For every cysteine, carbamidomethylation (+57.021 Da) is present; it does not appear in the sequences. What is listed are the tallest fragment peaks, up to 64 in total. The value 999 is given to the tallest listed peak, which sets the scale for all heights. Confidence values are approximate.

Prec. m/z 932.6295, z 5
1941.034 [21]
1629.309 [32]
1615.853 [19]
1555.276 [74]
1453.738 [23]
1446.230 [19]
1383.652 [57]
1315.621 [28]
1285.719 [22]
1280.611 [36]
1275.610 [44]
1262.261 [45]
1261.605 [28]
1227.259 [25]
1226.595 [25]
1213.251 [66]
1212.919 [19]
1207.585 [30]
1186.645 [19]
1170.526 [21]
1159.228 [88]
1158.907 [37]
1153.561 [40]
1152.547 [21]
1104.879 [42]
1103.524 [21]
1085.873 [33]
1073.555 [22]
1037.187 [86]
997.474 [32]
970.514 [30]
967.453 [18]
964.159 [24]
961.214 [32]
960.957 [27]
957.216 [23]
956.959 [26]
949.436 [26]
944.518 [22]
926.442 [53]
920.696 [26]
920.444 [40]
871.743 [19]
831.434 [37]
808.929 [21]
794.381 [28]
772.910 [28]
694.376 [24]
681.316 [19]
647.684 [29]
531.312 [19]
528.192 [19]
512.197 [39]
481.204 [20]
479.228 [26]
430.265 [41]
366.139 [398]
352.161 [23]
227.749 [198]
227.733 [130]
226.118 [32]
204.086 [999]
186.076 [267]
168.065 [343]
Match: VDHESLNATPQVAMQVLEIHYTPSVK carrying about 1753 Da of N-glycan of unsettled composition [high, 90%]
Measured neutral mass: 4658.111 Da
Annotation: 168.065 is HexNAc-2H2O oxonium, 186.076 is HexNAc-H2O oxonium, 204.086 is HexNAc oxonium, 226.118 is internal-PQ, 352.161 is b3, 366.139 is HexHexNAc oxonium, 430.265 is y4, 481.204 is b4, 512.197 is HexHexNAcFuc oxonium, 528.192 is Hex2HexNAc oxonium, 531.312 is y5, 681.316 is b6, 694.376 is y6, 772.910 is y13++, 831.434 is y7, 944.518 is y8, 949.436 is b9-H2O, 967.453 is b9, 970.514 is y17++, 1037.187 is Y1+++, 1073.555 is y9, 1085.873 is Y1+Fuc+++, 1104.879 is Y2+++, 1153.561 is Y2+Fuc+++, 1158.907 is Y3+++, 1186.645 is y10, 1212.919 is Y4+++, 1213.251 is Y4+++ M+1, 1285.719 is y11, 1453.738 is Y0++, 1555.276 is Y1++, 1615.853 is y14

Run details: Protease used: trypsin. The technique used to fragment the peptides was HCD.